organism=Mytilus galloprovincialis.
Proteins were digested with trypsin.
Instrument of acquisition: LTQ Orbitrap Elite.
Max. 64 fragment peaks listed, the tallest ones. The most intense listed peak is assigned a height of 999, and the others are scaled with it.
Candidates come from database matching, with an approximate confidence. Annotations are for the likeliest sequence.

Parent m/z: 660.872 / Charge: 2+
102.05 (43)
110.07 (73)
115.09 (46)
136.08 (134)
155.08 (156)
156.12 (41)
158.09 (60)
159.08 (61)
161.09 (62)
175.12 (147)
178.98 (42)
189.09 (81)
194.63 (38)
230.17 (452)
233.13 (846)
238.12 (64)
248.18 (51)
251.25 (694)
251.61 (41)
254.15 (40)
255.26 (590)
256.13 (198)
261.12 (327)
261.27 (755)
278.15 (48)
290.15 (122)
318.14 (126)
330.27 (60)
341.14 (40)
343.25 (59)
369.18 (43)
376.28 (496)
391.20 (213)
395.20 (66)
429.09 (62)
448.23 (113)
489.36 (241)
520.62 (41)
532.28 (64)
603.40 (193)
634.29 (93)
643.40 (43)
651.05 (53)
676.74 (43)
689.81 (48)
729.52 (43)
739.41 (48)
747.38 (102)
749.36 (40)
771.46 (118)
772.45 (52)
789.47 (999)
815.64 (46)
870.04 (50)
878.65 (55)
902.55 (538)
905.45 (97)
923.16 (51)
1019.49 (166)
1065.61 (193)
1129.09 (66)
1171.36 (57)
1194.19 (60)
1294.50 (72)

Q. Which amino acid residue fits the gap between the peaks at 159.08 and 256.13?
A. Gap 97.05: proline (P), residue mass 97.05.

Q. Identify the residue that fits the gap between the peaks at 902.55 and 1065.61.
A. A gap of 163.06 fits tyrosine (Y), residue mass 163.06.

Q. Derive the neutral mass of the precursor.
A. Computed: 1319.729 Da. Method: (m/z − 1.00728) × 2.

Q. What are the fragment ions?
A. {"376.28": "y1+ +K(+229.16)", "489.36": "y2+ +L", "603.40": "y3+ +N", "789.47": "y5+ +EG", "902.55": "y6+ +L", "1065.61": "y7+ +Y", "159.08": "b2+ +TG", "256.13": "b3+ +P", "532.28": "b5+ +YL", "643.40": "y4-NH3+", "771.46": "y5-H2O+", "772.45": "y5-NH3+", "238.12": "b3-H2O+", "318.14": "int GPY", "102.05": "Imm-E", "136.08": "Imm-Y", "230.17": "cleaved tag"}

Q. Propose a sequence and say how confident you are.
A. TGPYLEGNLK(+229.16) (99%)

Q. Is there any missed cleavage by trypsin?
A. No missed sites.

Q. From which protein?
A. Uncharacterized protein (MGAL_10B022933, A0A8B6BU79), residues 22 to 31.

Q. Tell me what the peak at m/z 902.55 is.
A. The identity of the m/z 902.55 peak is y6+: the last 6 residues (LEGNLK), charge 1+.

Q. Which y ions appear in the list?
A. y1, y2, y3, y5, y6 and y7.